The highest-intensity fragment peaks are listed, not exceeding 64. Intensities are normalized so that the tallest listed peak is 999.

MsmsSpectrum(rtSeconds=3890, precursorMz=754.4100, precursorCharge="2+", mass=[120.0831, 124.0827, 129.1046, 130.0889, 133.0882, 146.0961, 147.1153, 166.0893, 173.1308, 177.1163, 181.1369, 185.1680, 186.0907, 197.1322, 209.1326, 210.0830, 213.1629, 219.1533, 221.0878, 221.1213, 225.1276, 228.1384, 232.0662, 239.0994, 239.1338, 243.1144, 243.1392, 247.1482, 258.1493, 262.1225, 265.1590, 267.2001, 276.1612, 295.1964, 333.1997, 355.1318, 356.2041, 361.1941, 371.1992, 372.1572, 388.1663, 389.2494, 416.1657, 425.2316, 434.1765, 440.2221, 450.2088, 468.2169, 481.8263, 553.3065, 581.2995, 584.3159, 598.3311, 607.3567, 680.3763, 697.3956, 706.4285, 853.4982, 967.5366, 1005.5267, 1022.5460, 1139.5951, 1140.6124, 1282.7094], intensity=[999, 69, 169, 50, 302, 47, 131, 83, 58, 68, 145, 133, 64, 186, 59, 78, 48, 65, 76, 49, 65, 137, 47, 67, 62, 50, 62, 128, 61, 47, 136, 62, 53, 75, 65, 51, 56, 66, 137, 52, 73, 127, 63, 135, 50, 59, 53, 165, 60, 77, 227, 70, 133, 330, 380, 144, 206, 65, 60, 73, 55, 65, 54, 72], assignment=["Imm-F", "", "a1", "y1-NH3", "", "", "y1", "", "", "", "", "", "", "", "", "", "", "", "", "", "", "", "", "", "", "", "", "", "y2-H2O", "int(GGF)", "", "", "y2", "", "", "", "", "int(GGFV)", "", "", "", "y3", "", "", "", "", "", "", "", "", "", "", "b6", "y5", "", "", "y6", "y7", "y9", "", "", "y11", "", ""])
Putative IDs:
1) (carb)-IVIGDGGFVFALEK | 90%
Molecular formula: C71H110N16O20 | Calculated mass: 1506.8082 Da | Explained intensity: 36% | Backbone bonds with an ion: 9 of 13 | From protein: Betaine--homocysteine S-methyltransferase 1 (BHMT, Q93088) | Position in protein: 22-35 | Organism: Homo sapiens | Neutral mass: 1506.805 Da

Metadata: Taxonomy: Homo sapiens. The peptide ions were fragmented by HCD.